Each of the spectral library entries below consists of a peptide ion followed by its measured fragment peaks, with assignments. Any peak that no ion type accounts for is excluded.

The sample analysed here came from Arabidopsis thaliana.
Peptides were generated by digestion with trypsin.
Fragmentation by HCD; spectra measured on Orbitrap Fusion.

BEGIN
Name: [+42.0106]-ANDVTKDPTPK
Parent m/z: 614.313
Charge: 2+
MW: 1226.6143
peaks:
86.060,3 = a1+
87.055,3 = immonium N
114.055,9 = b1+
129.102,19 = y1-H2O+
130.086,4 = y1-NH3+
147.112,11 = y1+
226.155,15 = y2-H2O+
228.098,9 = b2+
230.077,18 = internal ND
230.151,6 = internal TK
244.165,100 = y2+
315.130,6 = a3+
343.125,58 = b3+
345.176,9 = internal TKD
414.199,6 = a4+
424.255,54 = y4-H2O+
442.194,13 = b4+
442.267,58 = y4+
444.246,6 = internal DVTK
541.269,5 = b10++
557.289,9 = y5+
685.387,8 = y6+
768.347,7 = b7-H2O+
786.370,84 = b7+
885.502,13 = y8+
984.466,14 = b9+
1000.542,12 = y9+
END
Match confidence: 99%

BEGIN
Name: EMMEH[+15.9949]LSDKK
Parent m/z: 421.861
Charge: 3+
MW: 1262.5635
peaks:
102.055,22 = a1+
104.052,96 = immonium M
129.102,83 = y1-H2O+
129.594,8 = y2-NH3++
130.086,30 = y1-NH3+
147.113,46 = y1+
233.096,70 = a2+
243.079,11 = b2-H2O+
244.130,11 = internal DK
257.197,18 = y2-H2O+
258.182,10 = y2-NH3+
261.091,32 = b2+
265.093,20 = internal EH[+15.9949]-H2O
275.208,100 = y2+
283.104,10 = internal EH[+15.9949]
372.209,10 = y6++
390.234,14 = y3+
414.146,31 = internal MEH[+15.9949]
427.723,65 = y7-H2O++
436.728,32 = y7++
477.269,32 = y4+
493.243,8 = y8-H2O++
502.250,43 = y8++
527.230,16 = internal MEH[+15.9949]L
590.354,32 = y5+
726.379,25 = y6-NH3+
743.411,29 = y6+
854.439,11 = y7-H2O+
872.452,41 = y7+
END
Match confidence: 98%

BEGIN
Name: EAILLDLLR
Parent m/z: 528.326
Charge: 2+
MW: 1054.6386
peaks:
86.097,78 = immonium L/I
401.291,42 = y3+
516.319,82 = y4+
629.408,100 = y5+
742.497,82 = y6+
END
Match confidence: 98%